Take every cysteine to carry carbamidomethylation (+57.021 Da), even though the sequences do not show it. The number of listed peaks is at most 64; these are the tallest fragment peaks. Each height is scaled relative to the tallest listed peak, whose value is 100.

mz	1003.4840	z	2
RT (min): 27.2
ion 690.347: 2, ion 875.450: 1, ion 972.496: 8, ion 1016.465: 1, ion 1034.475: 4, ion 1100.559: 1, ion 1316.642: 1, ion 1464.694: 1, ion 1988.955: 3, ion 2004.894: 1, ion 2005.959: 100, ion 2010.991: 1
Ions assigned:
875.450: y8
972.496: y9 +P
1100.559: y10 +Q
1316.642: y12 +ES
690.347: b7
1034.475: b10 +ESQ
1016.465: b10-H2O
Peptide: GTGVVEFESQPDAETAIQK (60%)
Measured neutral mass: 2004.953 Da

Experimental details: Sample organism: Periconia digitata. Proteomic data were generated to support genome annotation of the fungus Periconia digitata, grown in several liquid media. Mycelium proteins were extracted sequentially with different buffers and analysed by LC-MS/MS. Digestion of the proteins employed trypsin. Recorded on timsTOF Pro.